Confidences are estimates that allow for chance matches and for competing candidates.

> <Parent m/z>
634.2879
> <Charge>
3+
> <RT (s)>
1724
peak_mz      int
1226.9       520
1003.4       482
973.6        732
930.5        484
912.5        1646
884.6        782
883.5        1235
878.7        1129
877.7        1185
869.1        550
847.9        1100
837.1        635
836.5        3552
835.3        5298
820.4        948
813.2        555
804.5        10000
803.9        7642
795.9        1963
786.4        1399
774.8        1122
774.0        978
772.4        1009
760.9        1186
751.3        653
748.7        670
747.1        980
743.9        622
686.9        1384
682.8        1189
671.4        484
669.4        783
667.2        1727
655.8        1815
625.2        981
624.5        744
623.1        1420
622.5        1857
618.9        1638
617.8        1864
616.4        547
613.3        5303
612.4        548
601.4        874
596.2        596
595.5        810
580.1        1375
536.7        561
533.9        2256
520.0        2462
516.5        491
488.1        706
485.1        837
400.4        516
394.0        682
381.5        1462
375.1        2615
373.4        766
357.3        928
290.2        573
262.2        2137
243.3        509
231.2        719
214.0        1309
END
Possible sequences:
1. FM[+15.9949]NEEYVHPIEDYAK (99%)
Molecular formula: C86H121N19O28S | Monoisotopic mass: 1899.8349 Da | Precursor error: +3.7 ppm | Protein match: Methylglyoxal synthase (mgsA, A0A5D0WTP7) | Position in protein: 133-147 | Precursor neutral mass: 1899.842 Da | Order taken from the database: F1-M2, Y6-H8, P9-I10, E11-D12, Y13-K15
Identified fragments: 803.9 = y13(2+), 835.3 = y7, 836.5 = y7 13C, 520.0 = b4-18, 533.9 = b8(2+), 617.8 = y10(2+), 667.2 = b5, 682.8 = y11(2+), 760.9 = b12(2+), 877.7 = y14(2+) or b14(2+), 625.2 = y5, 747.1 = y12(2+), 813.2 = b6-17

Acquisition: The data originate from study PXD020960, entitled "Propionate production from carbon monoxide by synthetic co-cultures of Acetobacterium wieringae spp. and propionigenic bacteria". Species in the dataset: Acetobacterium wieringae and Anaerotignum neopropionicum DSM 3847. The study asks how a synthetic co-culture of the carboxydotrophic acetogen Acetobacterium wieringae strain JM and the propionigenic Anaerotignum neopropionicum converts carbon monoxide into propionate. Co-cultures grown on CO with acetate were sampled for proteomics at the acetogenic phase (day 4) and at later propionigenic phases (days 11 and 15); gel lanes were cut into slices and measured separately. Experimental condition: strain: Acetobacterium wieringae strain JM + Anaerotignum neopropionicum DSM 3847; material: cell pellet; treatment: carbon monoxide with 20 mM acetate; medium: basal medium with 1 mM formate, 0.1 g/L yeast extract, 20 mM acetate, CO/N2/CO2 (50:30:20) headspace; time: day 15; extract: SDS lysate, in-gel trypsin digest; fraction: gel slice 4. The protein sample was treated with trypsin for digestion. The peptide ions were fragmented by CID; the mass spectrometer was LTQ Orbitrap. Fragment tolerance: 0.5 m/z.